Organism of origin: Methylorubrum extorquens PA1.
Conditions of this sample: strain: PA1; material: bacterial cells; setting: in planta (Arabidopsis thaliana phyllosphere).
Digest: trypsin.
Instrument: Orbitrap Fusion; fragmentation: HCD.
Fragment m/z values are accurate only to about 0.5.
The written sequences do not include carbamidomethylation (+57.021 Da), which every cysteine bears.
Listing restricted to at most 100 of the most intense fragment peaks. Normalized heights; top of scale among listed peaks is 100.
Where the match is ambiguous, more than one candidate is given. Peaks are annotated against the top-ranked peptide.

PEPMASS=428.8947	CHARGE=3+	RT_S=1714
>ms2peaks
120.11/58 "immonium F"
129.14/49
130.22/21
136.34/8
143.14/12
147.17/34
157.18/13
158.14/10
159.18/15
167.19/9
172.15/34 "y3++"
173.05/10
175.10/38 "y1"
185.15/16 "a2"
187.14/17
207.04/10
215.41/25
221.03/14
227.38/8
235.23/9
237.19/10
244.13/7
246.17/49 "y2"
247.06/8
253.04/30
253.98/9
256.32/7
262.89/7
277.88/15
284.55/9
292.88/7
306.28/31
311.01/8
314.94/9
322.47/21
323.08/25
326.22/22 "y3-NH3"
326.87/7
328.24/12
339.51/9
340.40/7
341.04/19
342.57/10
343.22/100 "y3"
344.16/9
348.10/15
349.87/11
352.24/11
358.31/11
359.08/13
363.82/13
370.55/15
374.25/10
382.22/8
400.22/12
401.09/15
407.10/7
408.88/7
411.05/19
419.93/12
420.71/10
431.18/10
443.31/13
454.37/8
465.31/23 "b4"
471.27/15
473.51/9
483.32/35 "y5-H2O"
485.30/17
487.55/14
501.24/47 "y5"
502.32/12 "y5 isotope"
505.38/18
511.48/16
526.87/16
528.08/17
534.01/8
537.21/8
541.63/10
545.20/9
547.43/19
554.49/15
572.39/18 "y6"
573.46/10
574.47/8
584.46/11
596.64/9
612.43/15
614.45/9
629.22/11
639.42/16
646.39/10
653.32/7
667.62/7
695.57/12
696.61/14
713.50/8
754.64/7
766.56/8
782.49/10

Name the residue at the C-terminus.
R, that is, arginine.

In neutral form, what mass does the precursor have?
The value is 1283.662 Da, the product of (m/z − 1.00728) and 3.

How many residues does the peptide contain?
Residue count: 12.

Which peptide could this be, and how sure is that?
IVHDFTAASPAR
Match confidence: 0.99

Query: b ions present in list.
b4.

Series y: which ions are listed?
y1, y2, y3, y5 and y6.

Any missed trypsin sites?
None.